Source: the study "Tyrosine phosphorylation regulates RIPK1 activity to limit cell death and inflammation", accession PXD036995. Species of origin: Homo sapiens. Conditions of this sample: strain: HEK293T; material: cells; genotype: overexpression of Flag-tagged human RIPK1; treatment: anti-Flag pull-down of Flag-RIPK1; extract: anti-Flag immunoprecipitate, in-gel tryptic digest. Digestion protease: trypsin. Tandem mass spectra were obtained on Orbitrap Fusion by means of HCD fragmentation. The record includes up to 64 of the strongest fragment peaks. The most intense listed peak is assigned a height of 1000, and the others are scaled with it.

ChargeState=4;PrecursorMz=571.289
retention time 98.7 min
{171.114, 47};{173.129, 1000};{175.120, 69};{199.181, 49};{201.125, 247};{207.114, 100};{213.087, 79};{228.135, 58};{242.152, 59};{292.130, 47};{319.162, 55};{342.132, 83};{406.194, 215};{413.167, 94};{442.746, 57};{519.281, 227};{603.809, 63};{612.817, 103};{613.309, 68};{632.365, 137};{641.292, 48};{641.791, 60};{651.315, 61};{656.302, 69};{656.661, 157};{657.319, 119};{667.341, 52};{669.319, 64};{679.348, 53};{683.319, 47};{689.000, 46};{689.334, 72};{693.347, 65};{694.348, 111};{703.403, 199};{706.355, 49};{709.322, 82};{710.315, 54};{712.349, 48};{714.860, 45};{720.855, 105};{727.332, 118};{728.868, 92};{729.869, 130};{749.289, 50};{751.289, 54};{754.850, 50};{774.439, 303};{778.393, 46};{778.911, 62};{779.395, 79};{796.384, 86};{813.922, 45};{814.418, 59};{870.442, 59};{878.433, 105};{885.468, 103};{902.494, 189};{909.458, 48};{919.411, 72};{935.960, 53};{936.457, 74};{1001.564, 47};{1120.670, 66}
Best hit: no confident match